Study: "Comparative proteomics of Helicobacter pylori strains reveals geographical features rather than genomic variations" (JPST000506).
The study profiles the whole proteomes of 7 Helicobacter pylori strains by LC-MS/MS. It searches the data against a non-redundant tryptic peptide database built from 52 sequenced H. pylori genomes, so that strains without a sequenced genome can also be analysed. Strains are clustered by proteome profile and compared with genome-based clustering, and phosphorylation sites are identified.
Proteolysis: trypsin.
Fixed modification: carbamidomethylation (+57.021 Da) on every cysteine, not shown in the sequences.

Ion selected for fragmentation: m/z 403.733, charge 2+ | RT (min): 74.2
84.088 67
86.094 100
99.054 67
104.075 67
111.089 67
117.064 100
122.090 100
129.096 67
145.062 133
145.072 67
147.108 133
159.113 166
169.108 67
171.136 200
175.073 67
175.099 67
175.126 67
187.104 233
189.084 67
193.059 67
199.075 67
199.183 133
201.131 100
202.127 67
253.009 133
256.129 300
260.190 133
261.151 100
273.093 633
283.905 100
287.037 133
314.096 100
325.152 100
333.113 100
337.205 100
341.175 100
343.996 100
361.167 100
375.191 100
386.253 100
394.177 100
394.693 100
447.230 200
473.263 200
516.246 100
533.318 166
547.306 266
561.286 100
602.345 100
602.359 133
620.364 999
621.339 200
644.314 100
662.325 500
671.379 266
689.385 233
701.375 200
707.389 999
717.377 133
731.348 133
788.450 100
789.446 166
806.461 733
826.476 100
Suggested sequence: VSSATTLK (70%); VSSTATLK (15%)
Measured neutral mass: 805.451 Da
Matched peaks for the leading candidate: 86.094 = immonium L/I, 129.096 = y1-H2O, 147.108 = y1, 159.113 = a2, 187.104 = b2, 256.129 = b3-H2O, 260.190 = y2, 361.167 = int SATT, 533.318 = y5, 602.345 = y6-H2O, 620.364 = y6, 689.385 = y7-H2O, 707.389 = y7